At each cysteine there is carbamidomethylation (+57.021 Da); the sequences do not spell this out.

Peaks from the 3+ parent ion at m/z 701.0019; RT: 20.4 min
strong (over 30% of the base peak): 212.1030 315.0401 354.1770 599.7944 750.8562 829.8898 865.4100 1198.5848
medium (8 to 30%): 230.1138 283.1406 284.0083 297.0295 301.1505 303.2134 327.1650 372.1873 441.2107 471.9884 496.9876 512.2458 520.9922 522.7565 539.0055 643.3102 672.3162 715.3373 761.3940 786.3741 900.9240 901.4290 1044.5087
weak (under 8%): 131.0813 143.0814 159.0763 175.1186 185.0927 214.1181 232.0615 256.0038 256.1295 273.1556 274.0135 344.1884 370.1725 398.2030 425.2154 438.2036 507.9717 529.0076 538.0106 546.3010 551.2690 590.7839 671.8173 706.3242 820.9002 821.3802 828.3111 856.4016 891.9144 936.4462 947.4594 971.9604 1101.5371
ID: ASAAAASAASGSPGPGEGSAGGEKR
Reliability: 99%
Modifications: none
Elemental formula: C83H137N29O35
Explained intensity: 71%
Bonds covered: 18 of 24
Taxon: Homo sapiens
Order not shown by the fragments: A1-S2, G16-E17, G18-A20, G21-E23
Explained peaks: {"a2": 131.0813, "int(AA)": 143.0814, "b2": 159.0763, "y1": 175.1186, "int(SP)": 185.0927, "b3-H2O": 212.1030, "int(AAA)": 214.1181, "b3": 230.1138, "a4": 273.1556, "b4-H2O": 283.1406, "b4": 301.1505, "y2": 303.2134, "b5-H2O": 354.1770, "b5": 372.1873, "b6-H2O": 425.2154, "b7-H2O": 512.2458, "y11++": 522.7565, "y5": 546.3010, "y12++": 551.2690, "y13-H2O++": 590.7839, "y13++": 599.7944, "y14++": 643.3102, "y15++": 671.8173, "y16++": 715.3373, "y17++": 750.8562, "y8": 761.3940, "y18++": 786.3741, "y19-NH3++": 821.3802, "y19++": 829.8898, "y20-H2O++": 856.4016, "y20++": 865.4100, "y21-H2O++": 891.9144, "y21++": 900.9240, "y21++ isotope": 901.4290, "y22++": 936.4462, "y10": 947.4594, "y23++": 971.9604, "y11": 1044.5087, "y12": 1101.5371, "y13": 1198.5848}

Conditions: The sample under study is from Homo sapiens. Fragmentation by HCD.